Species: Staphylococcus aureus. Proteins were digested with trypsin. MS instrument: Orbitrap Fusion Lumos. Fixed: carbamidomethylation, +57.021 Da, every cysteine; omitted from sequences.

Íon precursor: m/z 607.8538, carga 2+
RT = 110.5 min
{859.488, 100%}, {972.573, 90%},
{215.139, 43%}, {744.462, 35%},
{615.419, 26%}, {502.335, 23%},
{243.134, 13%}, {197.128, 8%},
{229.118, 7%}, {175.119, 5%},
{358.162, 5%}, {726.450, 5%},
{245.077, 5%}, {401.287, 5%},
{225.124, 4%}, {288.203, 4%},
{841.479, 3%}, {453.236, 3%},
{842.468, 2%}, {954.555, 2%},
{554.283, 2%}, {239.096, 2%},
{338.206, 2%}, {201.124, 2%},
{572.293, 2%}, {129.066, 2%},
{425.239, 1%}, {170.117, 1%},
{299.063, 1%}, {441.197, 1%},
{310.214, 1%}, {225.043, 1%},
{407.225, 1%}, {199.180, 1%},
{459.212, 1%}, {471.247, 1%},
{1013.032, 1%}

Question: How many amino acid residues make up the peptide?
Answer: It contains 10 residues.

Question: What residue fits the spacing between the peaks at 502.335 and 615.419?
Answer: The separation is 113.084, consistent with leucine or isoleucine (L/I) at residue mass 113.084.

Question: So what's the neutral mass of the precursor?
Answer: It is 1213.693 Da, since (m/z − 1.00728) × 2 gives that value.

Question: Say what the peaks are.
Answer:
175.119,y1 +R
288.203,y2 +L
401.287,y3 +L
502.335,y4 +T
615.419,y5 +L
744.462,y6 +E
859.488,y7 +D
972.573,y8 +I
243.134,b2 +EI
471.247,b4 +ID
726.450,y6-18
841.479,y7-18
842.468,y7-17
954.555,y8-18
225.124,b2-18
338.206,b3-18
453.236,b4-18
215.139,a2
201.124,internal ID-28
229.118,internal ID
245.077,internal DE
358.162,internal IDE
459.212,internal DELT

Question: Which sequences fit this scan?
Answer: EIIDELTLLR, probability 0.99

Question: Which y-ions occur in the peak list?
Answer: y1, y2, y3, y4, y5, y6, y7 and y8.